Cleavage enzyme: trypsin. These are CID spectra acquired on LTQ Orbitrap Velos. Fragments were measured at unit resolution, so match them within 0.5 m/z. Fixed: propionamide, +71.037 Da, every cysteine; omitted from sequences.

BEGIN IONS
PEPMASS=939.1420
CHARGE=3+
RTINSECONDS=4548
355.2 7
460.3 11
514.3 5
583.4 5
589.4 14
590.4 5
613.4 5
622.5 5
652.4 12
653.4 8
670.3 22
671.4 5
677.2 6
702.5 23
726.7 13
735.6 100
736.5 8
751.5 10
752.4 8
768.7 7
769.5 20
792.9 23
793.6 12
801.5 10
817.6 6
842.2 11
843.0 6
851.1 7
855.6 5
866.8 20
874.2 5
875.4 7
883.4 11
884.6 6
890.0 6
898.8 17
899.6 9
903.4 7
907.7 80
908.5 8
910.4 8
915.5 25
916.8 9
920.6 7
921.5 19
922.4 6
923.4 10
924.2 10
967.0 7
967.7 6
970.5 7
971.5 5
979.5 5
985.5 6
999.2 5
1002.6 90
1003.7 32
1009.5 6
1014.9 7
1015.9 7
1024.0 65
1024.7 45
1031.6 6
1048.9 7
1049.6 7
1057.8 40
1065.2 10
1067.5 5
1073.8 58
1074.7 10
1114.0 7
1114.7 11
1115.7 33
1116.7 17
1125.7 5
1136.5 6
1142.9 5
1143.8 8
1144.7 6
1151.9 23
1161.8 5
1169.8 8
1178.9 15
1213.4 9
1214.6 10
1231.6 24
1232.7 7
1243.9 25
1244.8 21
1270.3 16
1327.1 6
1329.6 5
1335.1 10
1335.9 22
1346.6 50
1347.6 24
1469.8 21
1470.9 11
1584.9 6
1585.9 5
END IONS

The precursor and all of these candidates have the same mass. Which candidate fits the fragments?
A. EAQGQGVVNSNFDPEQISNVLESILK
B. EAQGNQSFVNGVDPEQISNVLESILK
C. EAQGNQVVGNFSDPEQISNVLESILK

A: EAQGQGVVNSNFDPEQISNVLESILK.

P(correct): 99%
Peak identities: 735.6 [y13^2] | 1002.6 [y9] | 907.7 [b17^2] | 1024.0 [y18^2] | 1073.8 [y19^2] | 1346.6 [b13] | 1057.8 [b20^2] | 1115.7 [y10] | 1003.7 [y9 iso1] | 915.5 [y8] | 1243.9 [y11] | 1231.6 [b12] | 1347.6 [b13 iso1] | 702.5 [y6] | 1151.9 [y21^2] | 792.9 [y14^2] | 670.3 [b7] | 1244.8 [y11 iso1] | 1469.8 [y13] | 769.5 [b8] | 866.8 [y15^2] | 1116.7 [y10 iso1] | 1178.9 [b22^2] | 589.4 [y5] | 652.4 [b7-H2O] | 460.3 [y4] | 883.4 [b9] | 1470.9 [y13 iso1] | 801.5 [y7] | 1214.6 [b12-NH3] | 751.5 [b8-H2O] | 923.4 [y16^2] | 1169.8 [b22-H2O^2] | 967.0 [y17^2] | 1232.7 [b12 iso1] | 851.1 [b16^2] | 970.5 [b10] | 884.6 [b9 iso1] | 1584.9 [y14] | 622.5 [y11^2] | 1329.6 [b13-NH3] | 514.3 [b5] | 971.5 [b10 iso1] | 1067.5 [b11-NH3] | 671.4 [b7 iso1] | 1585.9 [y14 iso1] | 590.4 [y5 iso1]